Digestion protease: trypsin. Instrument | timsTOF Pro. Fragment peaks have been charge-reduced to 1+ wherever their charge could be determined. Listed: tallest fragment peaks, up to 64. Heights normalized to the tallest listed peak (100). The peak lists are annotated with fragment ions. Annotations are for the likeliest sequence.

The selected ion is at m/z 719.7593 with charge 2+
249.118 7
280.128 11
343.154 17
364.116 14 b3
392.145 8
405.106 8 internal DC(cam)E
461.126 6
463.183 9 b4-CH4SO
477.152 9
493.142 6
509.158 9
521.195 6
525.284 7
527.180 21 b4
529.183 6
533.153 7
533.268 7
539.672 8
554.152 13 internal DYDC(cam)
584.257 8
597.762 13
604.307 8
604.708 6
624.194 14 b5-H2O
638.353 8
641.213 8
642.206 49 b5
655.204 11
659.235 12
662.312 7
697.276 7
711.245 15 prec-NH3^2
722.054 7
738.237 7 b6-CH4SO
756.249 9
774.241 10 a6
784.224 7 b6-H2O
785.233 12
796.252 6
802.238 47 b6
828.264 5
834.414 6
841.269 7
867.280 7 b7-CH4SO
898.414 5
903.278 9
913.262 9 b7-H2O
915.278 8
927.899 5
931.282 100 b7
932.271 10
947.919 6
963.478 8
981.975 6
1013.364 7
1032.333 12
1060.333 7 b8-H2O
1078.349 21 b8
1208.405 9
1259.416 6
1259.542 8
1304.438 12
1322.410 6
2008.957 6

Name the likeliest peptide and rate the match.
M(ox)TDYDC(cam)EFENV
Est. probability: 0.99

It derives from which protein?
Dermatopontin (Dpt, Q9QZZ6), residues 191 to 201.

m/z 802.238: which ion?
The ion b6 gives the peak at m/z 802.238; it corresponds to the first 6 residues (MTDYDC), charge 1+.

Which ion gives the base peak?
The ion b7 gives the peak at m/z 931.282; it corresponds to the first 7 residues (MTDYDCE), charge 1+.